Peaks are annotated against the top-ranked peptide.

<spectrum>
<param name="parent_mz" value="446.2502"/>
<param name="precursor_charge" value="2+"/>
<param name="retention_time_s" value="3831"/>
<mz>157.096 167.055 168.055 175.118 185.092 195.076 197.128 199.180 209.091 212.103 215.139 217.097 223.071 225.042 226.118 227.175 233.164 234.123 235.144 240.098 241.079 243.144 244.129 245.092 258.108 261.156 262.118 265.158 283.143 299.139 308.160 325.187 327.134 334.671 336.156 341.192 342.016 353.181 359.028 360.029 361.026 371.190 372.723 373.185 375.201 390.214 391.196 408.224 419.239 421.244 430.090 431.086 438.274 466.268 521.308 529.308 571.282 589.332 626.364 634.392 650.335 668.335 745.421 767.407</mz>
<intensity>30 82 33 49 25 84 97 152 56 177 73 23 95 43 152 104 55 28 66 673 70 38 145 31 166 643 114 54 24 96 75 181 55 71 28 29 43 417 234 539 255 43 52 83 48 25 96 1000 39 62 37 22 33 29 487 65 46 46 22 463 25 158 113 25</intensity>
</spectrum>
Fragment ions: 408.224 (y3), 240.098 (b2-H2O), 261.156 (y2), 521.308 (y4), 634.392 (y5), 353.181 (b3-H2O), 258.108 (b2), 199.180 (internal LI-CO), 244.129 (y2-NH3), 262.118 (internal FN), 745.421 (y6-NH3), 227.175 (internal LI), 391.196 (y3-NH3), 241.079 (b2-NH3), 375.201 (internal IFN), 371.190 (b3), 243.144 (y2-H2O), 466.268 (b4-H2O), 234.123 (internal FN-CO), 390.214 (y3-H2O)
Proposed peptide: EQLIFNK (confidence 0.95)
PTMs: none
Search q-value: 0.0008
From protein: Heterodisulfide reductase subunit B (aq_392, O66713)
Residues: 161-167
Species: Aquifex aeolicus
Observed mass: 890.486 Da
Residues the ladder does not order: E1-Q2, N6-K7

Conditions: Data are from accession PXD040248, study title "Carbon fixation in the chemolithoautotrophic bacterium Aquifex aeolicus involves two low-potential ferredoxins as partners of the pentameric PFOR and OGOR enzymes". The origin of the sample is Aquifex aeolicus. Cells lysed, total soluble and membrane proteins solubilised in 5% SDS, trypsin digested on S-Trap micro columns; nano-LC C18 (EASY-spray) on Q Exactive Plus, top-10 data-dependent acquisition, Proteome Discoverer/Sequest search. Experimental condition: strain: VF5; material: cells; medium: SME mineral medium with thiosulfate under H2/CO2; time: late exponential phase; extract: total protein extract (5% SDS), S-Trap digestion. enzyme=trypsin. These are HCD spectra.